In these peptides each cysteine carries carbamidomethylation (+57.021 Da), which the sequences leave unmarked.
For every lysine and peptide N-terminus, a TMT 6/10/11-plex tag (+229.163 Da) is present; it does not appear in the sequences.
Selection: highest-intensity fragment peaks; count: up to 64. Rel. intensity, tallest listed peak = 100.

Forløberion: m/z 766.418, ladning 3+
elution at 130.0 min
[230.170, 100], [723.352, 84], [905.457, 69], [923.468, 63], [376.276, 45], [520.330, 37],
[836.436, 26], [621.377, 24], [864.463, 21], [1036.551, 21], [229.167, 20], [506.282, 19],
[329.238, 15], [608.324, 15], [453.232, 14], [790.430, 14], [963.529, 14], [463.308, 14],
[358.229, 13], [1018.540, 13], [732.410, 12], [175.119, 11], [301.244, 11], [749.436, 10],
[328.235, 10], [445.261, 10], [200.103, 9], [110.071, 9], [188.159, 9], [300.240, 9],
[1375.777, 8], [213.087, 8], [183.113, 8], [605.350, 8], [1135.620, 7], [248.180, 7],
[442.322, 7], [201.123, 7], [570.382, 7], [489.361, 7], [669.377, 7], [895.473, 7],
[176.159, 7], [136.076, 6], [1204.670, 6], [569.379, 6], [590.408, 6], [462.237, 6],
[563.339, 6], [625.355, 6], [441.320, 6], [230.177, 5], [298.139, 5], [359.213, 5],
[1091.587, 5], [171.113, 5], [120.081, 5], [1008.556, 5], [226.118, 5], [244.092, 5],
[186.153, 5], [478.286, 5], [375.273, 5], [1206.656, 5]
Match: QSYDISIVAQVDQTGSK, 0.99
Modifications: only the fixed ones | Elemental formula: C94[13C]8H167N23[15N]2O34 | Cleavages seen: 16 of 16 | Order not fixed by the main ion series: none
Fragment annotation:
[230.170, 100] whole tag, [723.352, 84] b4, [905.457, 69] b6-18, [923.468, 63] b6, [376.276, 45] y1, [520.330, 37] y3,
[836.436, 26] b5, [621.377, 24] y4, [864.463, 21] y6, [1036.551, 21] b7, [229.167, 20] ?, [506.282, 19] ?,
[329.238, 15] ?, [608.324, 15] b3, [453.232, 14] ?, [790.430, 14] ?, [963.529, 14] y7, [463.308, 14] y2,
[358.229, 13] b1, [1018.540, 13] b7-18, [732.410, 12] y5-17, [175.119, 11] ?, [301.244, 11] ?, [749.436, 10] y5,
[328.235, 10] ?, [445.261, 10] b2, [200.103, 9] internal AQ, [110.071, 9] ?, [188.159, 9] ?, [300.240, 9] ?,
[1375.777, 8] ?, [213.087, 8] ?, [183.113, 8] internal IS-18, [605.350, 8] ?, [1135.620, 7] b8, [248.180, 7] ?,
[442.322, 7] ?, [201.123, 7] internal IS, [570.382, 7] ?, [489.361, 7] ?, [669.377, 7] ?, [895.473, 7] a6,
[176.159, 7] ?, [136.076, 6] immonium Y, [1204.670, 6] ?, [569.379, 6] ?, [590.408, 6] ?, [462.237, 6] ?,
[563.339, 6] ?, [625.355, 6] ?, [441.320, 6] ?, [230.177, 5] ?, [298.139, 5] ?, [359.213, 5] ?,
[1091.587, 5] y8, [171.113, 5] internal VA, [120.081, 5] ?, [1008.556, 5] a7, [226.118, 5] ?, [244.092, 5] internal DQ,
[186.153, 5] ?, [478.286, 5] ?, [375.273, 5] ?, [1206.656, 5] b9

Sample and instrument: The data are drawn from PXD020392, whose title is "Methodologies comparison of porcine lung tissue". Derived from Sus scrofa domesticus. Experimental condition: material: lung tissue; tmt mix: control and hydrogen sulfide inhalation lung samples; fraction: fraction 4. Proteolytic enzyme: trypsin. Measured on Orbitrap Fusion Lumos (HCD).